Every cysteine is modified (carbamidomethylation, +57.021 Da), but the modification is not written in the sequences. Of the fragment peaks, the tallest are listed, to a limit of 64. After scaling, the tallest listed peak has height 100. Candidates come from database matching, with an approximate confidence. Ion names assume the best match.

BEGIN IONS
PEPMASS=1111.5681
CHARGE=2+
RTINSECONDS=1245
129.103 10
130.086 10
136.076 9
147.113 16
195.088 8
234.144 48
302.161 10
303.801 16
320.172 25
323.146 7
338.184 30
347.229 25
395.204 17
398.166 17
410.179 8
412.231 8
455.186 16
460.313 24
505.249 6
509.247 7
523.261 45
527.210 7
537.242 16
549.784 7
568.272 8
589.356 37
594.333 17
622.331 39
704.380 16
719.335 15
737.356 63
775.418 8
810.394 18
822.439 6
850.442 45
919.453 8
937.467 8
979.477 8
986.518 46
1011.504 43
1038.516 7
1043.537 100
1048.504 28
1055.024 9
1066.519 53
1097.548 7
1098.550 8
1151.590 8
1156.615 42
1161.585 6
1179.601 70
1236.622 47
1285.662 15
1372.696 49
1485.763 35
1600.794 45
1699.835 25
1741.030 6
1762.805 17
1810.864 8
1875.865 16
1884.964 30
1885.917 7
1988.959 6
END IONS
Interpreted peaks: [(147.113, "y(1)"), (234.144, "y(2)"), (347.229, "y(3)"), (460.313, "y(4)"), (589.356, "y(5)"), (704.380, "y(6)"), (775.418, "y(7)"), (986.518, "y(9)"), (1043.537, "y(10)"), (1156.615, "y(11)"), (1285.662, "y(12)"), (1372.696, "y(13)"), (1485.763, "y(14)"), (1600.794, "y(15)"), (1884.964, "y(18)"), (1011.504, "y(19)++"), (1055.024, "y(20)++"), (338.184, "b(3)"), (395.204, "b(4)"), (523.261, "b(5)"), (622.331, "b(6)"), (737.356, "b(7)"), (850.442, "b(8)"), (937.467, "b(9)"), (1066.519, "b(10)"), (1179.601, "b(11)"), (1236.622, "b(12)"), (1762.805, "b(17)"), (1038.516, "b(20)++"), (129.103, "y(1)-H2O"), (130.086, "y(1)-NH3"), (320.172, "b(3)-H2O"), (505.249, "b(5)-H2O"), (919.453, "b(9)-H2O"), (1048.504, "b(10)-H2O"), (1161.585, "b(11)-H2O"), (594.333, "a(6)"), (195.088, "int. HG"), (323.146, "int. HGQ"), (398.166, "int. PNAD"), (410.179, "int. SHGQ"), (527.210, "int. PNADE")]
Proposed peptide: ISHGQVDLSELGPNADELLSK
Probability: 0.99
Next best: none
Modifications: none
Molecular formula: C95H156N26O35
Calculated monoisotopic mass: 2221.1226 Da
Precursor mass error: -0.4 ppm
Cleavages seen: 19 of 20
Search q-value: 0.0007
From protein: Glutamine--fructose-6-phosphate aminotransferase [isomerizing] (glmS, Q8XEG2)
Residues: 272-292
Protein's organism: Escherichia coli
Measured neutral mass: 2221.122 Da
Order taken from the database: P13-N14

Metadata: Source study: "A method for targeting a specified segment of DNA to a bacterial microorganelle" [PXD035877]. The sample analysed here came from Escherichia coli. The study repurposes the Citrobacter freundii propanediol utilisation (Pdu) microcompartment, expressed in Escherichia coli, to package a specified DNA segment via an engineered LacI repressor targeted into the shell lumen. Twin-Strep-tagged microcompartments were affinity-purified, separated by SDS-PAGE, and selected gel bands were analysed by mass spectrometry to identify shell proteins and the PduD(1-18)-LacI-EGFP fusion. Sample details: strain: JW0336 (Keio collection, lacI deletion); material: affinity-purified Pdu microcompartments; treatment: L-arabinose induction; dose: 0.4% L-arabinose; time: 1 h induction; medium: M9 minimal medium with 0.2% glucose; extract: SDS-PAGE gel band tryptic digest; method: nanoLC C18, solariX XR FT-ICR, HCD MS/MS. Proteolysis was carried out with trypsin. Fragmented using HCD.